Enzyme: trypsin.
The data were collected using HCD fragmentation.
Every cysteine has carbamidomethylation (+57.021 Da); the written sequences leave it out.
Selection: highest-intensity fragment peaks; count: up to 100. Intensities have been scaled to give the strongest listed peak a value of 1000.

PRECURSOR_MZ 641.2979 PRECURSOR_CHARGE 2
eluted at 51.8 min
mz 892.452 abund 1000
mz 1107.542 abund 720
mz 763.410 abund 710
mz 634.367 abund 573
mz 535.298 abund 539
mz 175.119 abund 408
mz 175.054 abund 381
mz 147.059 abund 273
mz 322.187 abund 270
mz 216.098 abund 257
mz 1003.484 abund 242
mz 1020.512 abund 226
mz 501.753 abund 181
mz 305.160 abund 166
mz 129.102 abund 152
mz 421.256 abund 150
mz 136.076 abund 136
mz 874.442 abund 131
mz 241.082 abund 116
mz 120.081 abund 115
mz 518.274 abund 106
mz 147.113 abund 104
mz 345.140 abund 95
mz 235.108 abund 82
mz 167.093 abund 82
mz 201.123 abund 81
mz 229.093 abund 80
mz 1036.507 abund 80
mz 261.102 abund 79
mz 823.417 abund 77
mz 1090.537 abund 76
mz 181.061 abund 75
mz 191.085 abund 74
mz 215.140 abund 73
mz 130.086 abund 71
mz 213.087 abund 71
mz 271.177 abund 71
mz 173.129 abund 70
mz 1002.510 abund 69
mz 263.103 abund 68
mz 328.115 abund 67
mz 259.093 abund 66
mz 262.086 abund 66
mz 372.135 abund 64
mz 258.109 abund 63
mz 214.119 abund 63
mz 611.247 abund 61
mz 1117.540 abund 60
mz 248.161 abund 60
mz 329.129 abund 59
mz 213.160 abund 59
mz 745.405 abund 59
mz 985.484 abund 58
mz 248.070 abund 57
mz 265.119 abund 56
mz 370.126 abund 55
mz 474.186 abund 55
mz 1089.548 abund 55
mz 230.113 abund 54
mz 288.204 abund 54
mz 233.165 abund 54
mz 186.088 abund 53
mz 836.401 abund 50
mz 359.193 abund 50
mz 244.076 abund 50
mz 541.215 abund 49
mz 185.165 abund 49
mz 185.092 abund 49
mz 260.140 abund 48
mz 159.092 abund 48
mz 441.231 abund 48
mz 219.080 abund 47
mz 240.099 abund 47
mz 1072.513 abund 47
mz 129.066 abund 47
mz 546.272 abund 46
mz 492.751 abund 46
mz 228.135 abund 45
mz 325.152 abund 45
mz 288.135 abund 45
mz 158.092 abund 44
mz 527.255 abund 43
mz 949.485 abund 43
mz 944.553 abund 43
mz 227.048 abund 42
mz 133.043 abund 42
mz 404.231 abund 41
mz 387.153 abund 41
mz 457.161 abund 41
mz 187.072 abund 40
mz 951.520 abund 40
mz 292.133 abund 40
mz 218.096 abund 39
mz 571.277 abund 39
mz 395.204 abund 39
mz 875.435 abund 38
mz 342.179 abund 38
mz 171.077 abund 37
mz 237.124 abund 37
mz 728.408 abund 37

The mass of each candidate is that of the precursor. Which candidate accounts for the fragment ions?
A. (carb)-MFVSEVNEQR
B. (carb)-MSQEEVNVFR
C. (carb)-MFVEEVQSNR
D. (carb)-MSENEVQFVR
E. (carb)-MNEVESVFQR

B, which is (carb)-MSQEEVNVFR.

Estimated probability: 99%
Annotated peaks:
120.08  immonium F
147.06  a(1)
158.09  y(1)-NH3
175.05  b(1)
175.12  y(1)
214.12  int(VN)
216.10  int(SQ)
230.11  int(QE-CO)
240.10  int(QE-H2O)
241.08  int(EE-H2O)
244.08  b(2)-H2O
258.11  int(QE)
259.09  int(EE)
262.09  b(2)
305.16  y(2)-NH3
322.19  y(2)
345.14  int(SQE)
372.14  b(3)-H2O
387.15  int(QEE)
404.23  y(3)-NH3
421.26  y(3)
474.19  int(SQEE)
501.75  y(8)-H2O 2+
518.27  y(4)-NH3
535.30  y(4)
634.37  y(5)
745.41  y(6)-H2O
763.41  y(6)
874.44  y(7)-H2O
892.45  y(7)
1003.48  y(8)-NH3
1020.51  y(8)
1107.54  y(9)